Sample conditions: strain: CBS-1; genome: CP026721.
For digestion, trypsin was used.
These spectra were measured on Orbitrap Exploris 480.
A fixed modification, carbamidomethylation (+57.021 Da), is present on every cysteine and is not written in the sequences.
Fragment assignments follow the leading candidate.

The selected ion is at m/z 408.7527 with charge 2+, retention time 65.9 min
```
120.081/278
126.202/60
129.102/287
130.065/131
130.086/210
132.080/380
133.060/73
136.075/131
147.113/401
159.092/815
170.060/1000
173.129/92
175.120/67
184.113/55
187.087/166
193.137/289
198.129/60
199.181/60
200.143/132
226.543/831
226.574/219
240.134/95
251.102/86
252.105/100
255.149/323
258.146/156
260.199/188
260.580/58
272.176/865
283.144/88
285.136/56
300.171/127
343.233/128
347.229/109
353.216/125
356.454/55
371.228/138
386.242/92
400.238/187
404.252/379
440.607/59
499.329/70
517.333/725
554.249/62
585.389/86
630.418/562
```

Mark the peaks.
272.176: a2
159.092: Imm-W
517.333: y5
630.418: y6
147.113: y1
404.252: y4
129.102: y1-H2O
130.086: y1-NH3
260.199: y2
400.238: parent-NH3(2+)
258.146: internal IGS
371.228: internal IIGS
300.171: b2
347.229: y3
240.134: internal IGS-H2O
386.242: y4-H2O
499.329: y5-H2O

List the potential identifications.
WIIGSIK [0.99]

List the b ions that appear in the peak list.
b2.

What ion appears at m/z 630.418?
The identity of the m/z 630.418 peak is y6: the last 6 residues (IIGSIK), charge 1+.

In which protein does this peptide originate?
Sugar ABC transporter substrate-binding protein (CBS1_03595, A0ABX5QR18), residues 262 to 268.